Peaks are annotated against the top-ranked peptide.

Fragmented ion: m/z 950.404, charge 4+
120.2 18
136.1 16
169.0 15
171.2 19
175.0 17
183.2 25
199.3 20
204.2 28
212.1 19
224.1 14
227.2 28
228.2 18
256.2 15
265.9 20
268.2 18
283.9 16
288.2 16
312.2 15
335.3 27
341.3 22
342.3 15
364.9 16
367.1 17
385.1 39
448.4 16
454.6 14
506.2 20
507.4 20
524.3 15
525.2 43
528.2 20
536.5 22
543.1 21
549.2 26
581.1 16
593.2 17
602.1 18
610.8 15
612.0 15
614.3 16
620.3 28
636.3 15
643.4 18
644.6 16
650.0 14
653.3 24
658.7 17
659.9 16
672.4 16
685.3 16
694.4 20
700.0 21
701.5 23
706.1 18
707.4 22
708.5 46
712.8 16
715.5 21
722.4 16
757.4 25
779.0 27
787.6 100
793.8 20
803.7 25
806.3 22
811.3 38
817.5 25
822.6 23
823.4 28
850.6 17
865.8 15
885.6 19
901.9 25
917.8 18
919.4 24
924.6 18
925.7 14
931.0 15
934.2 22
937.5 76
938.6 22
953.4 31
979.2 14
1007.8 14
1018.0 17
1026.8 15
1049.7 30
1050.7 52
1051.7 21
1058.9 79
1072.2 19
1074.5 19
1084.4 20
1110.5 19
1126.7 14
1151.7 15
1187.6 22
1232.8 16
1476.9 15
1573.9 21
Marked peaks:
| m/z | ion |
|---|---|
| 175.0 | y1 +R |
| 335.3 | y2 +C(+57.02) |
| 448.4 | y3 +I |
| 549.2 | y4 +T |
| 620.3 | y5 +A |
| 707.4 | y6 +S |
| 822.6 | y7 +D |
| 937.5 | y8 +D |
| 1050.7 | y9 +L |
| 1151.7 | y10 +T |
| 1476.9 | y15 |
| 1573.9 | y16 +P |
| 787.6 | y16^2 |
| 1058.9 | y22^2 |
| 1049.7 | y22-H2O^2 |
| 1074.5 | b11-H3PO4 |
| 1187.6 | b12-H3PO4 |
| 938.6 | y8 13C |
| 1051.7 | y9 13C |
Rank 1: LAS(+79.97)PS(+79.97)GSTSS(+79.97)GLEVVAPEGTSAPGGGPGTLDDSATIC(+57.02)R
Chance of being right: 20%
Other possibilities: LAS(+79.97)PSGSTS(+79.97)S(+79.97)GLEVVAPEGTSAPGGGPGTLDDSATIC(+57.02)R [20%]; LAS(+79.97)PS(+79.97)GSTS(+79.97)SGLEVVAPEGTSAPGGGPGTLDDSATIC(+57.02)R [15%]; LASPS(+79.97)GSTS(+79.97)S(+79.97)GLEVVAPEGTSAPGGGPGTLDDSATIC(+57.02)R [10%]; something else [35%]
The doubt is over which residue is modified.
Precursor neutral mass: 3797.587 Da

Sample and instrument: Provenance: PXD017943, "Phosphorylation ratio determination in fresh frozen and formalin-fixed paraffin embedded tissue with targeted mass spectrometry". The sample is from Homo sapiens. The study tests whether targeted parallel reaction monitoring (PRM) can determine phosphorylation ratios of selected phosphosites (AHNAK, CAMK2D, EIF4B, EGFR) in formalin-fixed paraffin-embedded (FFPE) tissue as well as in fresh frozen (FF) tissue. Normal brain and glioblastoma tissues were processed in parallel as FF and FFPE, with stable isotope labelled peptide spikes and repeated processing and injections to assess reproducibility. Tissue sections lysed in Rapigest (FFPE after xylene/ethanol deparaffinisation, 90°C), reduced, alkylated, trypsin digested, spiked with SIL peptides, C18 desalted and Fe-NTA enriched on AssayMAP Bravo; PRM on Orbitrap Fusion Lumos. Conditions of this sample: material: formalin-fixed paraffin-embedded brain tissue; clinical group: glioblastoma multiforme. Data were collected on Orbitrap Fusion Lumos. The fragment scans are low resolution (about ±0.5 m/z).